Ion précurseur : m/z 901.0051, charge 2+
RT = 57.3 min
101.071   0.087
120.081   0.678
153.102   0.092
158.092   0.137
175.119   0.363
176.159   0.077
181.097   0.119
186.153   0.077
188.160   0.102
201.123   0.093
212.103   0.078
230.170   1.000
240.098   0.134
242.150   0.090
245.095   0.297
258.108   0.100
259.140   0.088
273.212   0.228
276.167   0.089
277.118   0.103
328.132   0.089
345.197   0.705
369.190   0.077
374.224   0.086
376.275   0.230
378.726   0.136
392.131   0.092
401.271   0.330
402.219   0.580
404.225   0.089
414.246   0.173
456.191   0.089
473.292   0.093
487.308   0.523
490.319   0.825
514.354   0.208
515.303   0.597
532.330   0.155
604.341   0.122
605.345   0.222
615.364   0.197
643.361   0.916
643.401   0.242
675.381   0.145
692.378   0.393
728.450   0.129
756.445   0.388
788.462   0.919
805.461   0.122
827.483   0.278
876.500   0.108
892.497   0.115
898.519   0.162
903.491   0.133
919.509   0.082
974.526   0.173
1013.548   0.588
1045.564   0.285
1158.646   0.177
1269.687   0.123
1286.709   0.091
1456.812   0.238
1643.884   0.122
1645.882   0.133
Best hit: [TMT6plex]-DGLQLAADIASLQTR 99%
Modifications: a TMT 6/10/11-plex tag on the N-terminus; Formula: C74[13C]4H134N21[15N]O26; Calculated mass: 1799.9944 Da; Mass error: +0.7 ppm; Stretches of unproven order: S11-L12
Peak identities: [(175.119, "y1"), (276.167, "y2"), (404.225, "y3"), (604.341, "y5"), (675.381, "y6"), (788.462, "y7"), (903.491, "y8"), (974.526, "y9"), (1045.564, "y10"), (1158.646, "y11"), (1286.709, "y12"), (1456.812, "y14"), (345.197, "b1"), (402.219, "b2"), (515.303, "b3"), (643.361, "b4"), (756.445, "b5"), (827.483, "b6"), (898.519, "b7"), (1013.548, "b8"), (158.092, "y1-17"), (259.140, "y2-17"), (1269.687, "y12-17"), (374.224, "a2"), (487.308, "a3"), (615.364, "a4"), (728.450, "a5"), (892.497, "prec-17^2+"), (201.123, "int(SL)"), (242.150, "int(LQ)"), (258.108, "int(AAD)"), (101.071, "Q immonium"), (230.170, "cleaved tag")]

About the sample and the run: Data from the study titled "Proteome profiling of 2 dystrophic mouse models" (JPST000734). This sample is of Mus musculus origin. The sample: strain: C57BL/6 background; material: tibialis anterior muscle; health: mixed: healthy and Duchenne muscular dystrophy models; time: 16 weeks of age; multiplexed genotypes: wild type, mdx, mdx52 (3 mice each); fraction: IEF fraction 17. The sample was digested using trypsin. Peptides were fragmented with HCD and the spectra were recorded on Q Exactive.